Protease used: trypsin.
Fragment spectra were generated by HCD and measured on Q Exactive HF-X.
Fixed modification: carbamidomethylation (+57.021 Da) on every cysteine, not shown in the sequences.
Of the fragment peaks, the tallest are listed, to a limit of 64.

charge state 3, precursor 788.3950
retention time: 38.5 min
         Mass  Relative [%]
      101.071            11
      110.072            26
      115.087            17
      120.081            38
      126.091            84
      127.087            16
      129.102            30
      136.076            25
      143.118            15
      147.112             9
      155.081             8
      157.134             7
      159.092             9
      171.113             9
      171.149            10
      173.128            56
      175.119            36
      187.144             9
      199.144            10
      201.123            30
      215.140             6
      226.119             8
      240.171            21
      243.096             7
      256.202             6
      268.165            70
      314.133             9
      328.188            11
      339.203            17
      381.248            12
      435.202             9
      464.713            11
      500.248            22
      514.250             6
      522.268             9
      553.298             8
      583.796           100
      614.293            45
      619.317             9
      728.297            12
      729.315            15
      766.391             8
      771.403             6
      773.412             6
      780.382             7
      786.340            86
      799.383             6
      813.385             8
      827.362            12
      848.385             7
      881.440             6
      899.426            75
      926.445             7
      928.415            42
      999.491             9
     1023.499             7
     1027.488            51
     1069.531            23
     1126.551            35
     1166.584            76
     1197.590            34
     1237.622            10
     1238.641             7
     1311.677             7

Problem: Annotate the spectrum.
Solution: y_9++ 583.796; y_6 786.340; imm K(ac)-NH3 126.091; y_9 1166.584; y_7 899.426; internal PK[+42.0106] 268.165; a_2 173.128; b_9 1027.488; y_4 614.293; b_8 928.415; imm F 120.081; y_1 175.119; b_10 1126.551; b_11 1197.590; b_2 201.123; imm H 110.072; imm Y 136.076; y_8 1069.531; internal PK[+42.0106]-CO 240.171; internal APK[+42.0106] 339.203; y_5 729.315; imm K(ac) 143.118; internal PK[+42.0106]I 381.248; b_8++ 464.713; imm Q 101.071; internal VV-CO 171.149; y_10 1237.622; internal VV 199.144; internal VA 171.113; a_9 999.491; y_10++ 619.317; b_7 813.385; internal PK[+42.0106]IGD 553.298; b_9++ 514.250

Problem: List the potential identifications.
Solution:
- TVEQFAHDVVAPK[+42.0106]IGDFYER	99%

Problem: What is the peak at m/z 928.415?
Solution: m/z 928.415, ion b_8, the first 8 residues (TVEQFAHD), charge 1+.